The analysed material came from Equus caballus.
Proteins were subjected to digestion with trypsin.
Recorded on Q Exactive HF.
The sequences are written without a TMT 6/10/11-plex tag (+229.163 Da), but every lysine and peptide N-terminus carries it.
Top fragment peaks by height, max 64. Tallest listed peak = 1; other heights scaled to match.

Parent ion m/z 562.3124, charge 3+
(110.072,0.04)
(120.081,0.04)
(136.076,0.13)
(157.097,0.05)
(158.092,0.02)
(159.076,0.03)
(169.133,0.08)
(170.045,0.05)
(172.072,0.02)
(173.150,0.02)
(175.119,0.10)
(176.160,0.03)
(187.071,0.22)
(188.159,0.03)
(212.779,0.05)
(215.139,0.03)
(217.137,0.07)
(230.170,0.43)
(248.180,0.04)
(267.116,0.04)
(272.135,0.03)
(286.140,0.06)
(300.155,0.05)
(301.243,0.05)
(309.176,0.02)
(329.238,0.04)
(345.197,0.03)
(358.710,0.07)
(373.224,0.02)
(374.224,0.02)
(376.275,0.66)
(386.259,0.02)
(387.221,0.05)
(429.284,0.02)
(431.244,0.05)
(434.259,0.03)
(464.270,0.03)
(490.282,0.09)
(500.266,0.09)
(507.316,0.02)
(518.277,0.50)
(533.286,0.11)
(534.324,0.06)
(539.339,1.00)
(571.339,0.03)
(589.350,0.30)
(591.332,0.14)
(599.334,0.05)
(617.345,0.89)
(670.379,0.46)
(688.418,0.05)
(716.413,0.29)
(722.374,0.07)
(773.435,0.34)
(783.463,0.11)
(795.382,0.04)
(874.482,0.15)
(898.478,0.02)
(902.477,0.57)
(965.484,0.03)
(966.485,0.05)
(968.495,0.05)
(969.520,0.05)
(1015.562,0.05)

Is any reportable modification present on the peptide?
Negative.

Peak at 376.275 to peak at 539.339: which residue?
It works out to 163.064, which fits tyrosine (Y) (residue mass 163.063).

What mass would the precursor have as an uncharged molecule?
1683.915 Da, found by subtracting 1.00728 from the m/z and multiplying the difference by 3.

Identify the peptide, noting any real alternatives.
GSGSVVGELMYK (prob. 99%)

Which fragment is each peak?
{"136.08": "Imm-Y", "157.10": "int VG", "159.08": "int GE-28", "187.07": "int GE", "230.17": "whole tag", "286.14": "int VGE", "300.16": "int GEL", "374.22": "b2", "376.28": "y1", "431.24": "b3", "490.28": "a4", "500.27": "b4-18", "518.28": "b4", "539.34": "y2", "589.35": "a5", "599.33": "b5-18", "617.35": "b5", "670.38": "y3", "688.42": "a6", "716.41": "b6", "773.44": "b7", "783.46": "y4", "874.48": "a8", "902.48": "b8", "969.52": "y6", "1015.56": "b9"}
Further peaks fit a co-eluting peptide: VFDMLNR/2 at m/z 562.31, with y1 175.12, y4 533.29, b3 591.33, b4 722.37, y6 795.38